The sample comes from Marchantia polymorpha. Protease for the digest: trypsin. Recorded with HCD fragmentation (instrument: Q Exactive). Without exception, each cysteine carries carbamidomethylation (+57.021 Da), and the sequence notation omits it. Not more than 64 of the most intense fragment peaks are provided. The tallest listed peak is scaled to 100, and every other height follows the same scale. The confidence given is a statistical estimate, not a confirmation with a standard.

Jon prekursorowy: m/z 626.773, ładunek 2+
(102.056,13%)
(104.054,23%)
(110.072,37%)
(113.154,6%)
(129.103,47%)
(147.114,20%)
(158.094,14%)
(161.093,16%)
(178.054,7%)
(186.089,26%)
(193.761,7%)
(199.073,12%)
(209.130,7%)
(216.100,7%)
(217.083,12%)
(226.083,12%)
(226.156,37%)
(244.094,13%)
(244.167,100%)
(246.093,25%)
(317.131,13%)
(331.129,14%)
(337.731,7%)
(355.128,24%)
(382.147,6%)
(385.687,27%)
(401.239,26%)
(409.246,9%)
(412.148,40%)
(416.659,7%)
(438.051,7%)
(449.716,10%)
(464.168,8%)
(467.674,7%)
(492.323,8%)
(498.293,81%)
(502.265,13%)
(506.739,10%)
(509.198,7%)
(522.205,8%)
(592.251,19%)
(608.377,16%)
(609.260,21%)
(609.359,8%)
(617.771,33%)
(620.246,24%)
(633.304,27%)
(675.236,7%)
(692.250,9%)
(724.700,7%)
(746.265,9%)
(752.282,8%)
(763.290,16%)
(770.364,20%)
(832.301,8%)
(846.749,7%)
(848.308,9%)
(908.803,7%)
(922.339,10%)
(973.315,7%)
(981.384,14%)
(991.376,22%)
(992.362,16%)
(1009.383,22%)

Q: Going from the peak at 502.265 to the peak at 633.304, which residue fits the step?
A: Observed 131.039, residue mass 131.040, matched to methionine (M).

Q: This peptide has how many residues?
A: Residues: 12.

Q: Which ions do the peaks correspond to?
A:
147.114 y1
244.167 y2
502.265 y5
633.304 y6
770.364 y7
385.687 y7++
449.716 y9++
506.739 y10++
355.128 b3
412.148 b4
620.246 b6
1009.383 b10
129.103 y1-H2O
226.156 y2-H2O
848.308 b8-NH3
991.376 b10-H2O
992.362 b10-NH3
592.251 a6
981.384 a10
617.771 prec-H2O++
216.100 int EN-CO
226.083 int EN-H2O
244.094 int EN
246.093 int MN
102.056 E immonium
104.054 M immonium
110.072 H immonium

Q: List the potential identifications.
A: [-17.0265]-QENGAHMNGSPK
Reliability: 0.99

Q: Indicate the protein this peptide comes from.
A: Anamorsin homolog (Mp_5g14280, A0AAF6BI97), residues 184 to 195.